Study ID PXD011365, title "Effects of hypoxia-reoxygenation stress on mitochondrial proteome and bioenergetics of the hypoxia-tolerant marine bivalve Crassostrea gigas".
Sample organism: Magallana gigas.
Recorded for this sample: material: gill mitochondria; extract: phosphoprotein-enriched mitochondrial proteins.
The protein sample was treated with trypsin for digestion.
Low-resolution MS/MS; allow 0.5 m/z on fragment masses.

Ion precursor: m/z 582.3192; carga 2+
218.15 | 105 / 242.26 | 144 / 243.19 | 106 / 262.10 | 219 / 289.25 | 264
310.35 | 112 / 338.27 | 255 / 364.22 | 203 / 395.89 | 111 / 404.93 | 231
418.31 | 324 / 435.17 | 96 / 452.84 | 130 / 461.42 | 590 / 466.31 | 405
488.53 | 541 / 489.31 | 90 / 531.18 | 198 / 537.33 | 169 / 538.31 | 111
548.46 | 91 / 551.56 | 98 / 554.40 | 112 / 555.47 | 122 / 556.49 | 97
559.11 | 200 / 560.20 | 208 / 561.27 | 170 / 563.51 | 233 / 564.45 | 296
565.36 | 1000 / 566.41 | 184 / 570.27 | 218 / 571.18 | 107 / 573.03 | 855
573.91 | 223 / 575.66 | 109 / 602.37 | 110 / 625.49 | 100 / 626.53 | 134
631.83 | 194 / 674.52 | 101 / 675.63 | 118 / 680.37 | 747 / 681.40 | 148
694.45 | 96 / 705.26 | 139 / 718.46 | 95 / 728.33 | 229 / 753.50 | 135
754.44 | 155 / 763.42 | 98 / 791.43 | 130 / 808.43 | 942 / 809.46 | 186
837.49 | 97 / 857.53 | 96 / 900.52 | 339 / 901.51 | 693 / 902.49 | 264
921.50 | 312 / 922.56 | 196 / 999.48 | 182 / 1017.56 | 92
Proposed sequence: ELIQVYEAAK [secure]
Mods: none
Elemental formula: C53H86N12O17
Precursor error: +0.4 ppm
Share of listed intensity explained: 51%
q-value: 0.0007
Source protein: Receptor ligand binding region domain-containing protein (A0A8W8KBL8)
Position in protein: 66-75
Taxon: Magallana gigas
Precursor neutral mass: 1162.624 Da
Ions assigned:
- 218.15: y2
- 243.19: b2
- 289.25: y3
- 338.27: b3-H2O
- 404.93: y7++
- 418.31: y4
- 461.42: y8++
- 466.31: b4-H2O
- 565.36: b5-H2O
- 566.41: b5-H2O 13C
- 573.03: parent-H2O++
- 680.37: y6
- 681.40: y6 13C
- 728.33: b6-H2O
- 791.43: y7-NH3
- 808.43: y7
- 809.46: y7 13C
- 857.53: b7-H2O
- 921.50: y8
- 922.56: y8 13C
- 999.48: b9-H2O
- 1017.56: b9